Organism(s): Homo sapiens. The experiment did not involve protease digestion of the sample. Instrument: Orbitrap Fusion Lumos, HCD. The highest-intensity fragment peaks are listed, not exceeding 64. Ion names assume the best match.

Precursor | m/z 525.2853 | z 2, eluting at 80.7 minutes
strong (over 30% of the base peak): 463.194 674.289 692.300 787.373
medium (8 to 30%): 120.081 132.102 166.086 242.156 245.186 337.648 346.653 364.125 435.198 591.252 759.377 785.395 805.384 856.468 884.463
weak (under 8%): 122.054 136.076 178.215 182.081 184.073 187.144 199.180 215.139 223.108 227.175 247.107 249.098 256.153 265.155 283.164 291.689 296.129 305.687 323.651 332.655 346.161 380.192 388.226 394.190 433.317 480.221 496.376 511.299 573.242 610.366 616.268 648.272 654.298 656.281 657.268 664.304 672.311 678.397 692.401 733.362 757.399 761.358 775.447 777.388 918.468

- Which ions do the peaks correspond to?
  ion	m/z
y1	132.102
internal TL-CO	187.144
internal TL	215.139
y2-H2O	227.175
y2	245.186
b2	249.098
b5²⁺	296.129
b6-H2O²⁺	337.648
b6²⁺	346.653
b3	364.125
b7-H2O²⁺	394.190
a4	435.198
b4	463.194
internal HDVQ	480.221
b5-H2O	573.242
b5	591.252
a6	664.304
b6-H2O	674.289
b6	692.300
a7	777.388
b7-H2O	787.373
b7	805.384
b8	918.468

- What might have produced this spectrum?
  (pyro)-QHDVQTLLL
How sure: 99%

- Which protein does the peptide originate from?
  Sterile alpha motif domain-containing protein 9-like (SAMD9L, Q8IVG5), residues 1032 to 1040.

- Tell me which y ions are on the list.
  y1 and y2.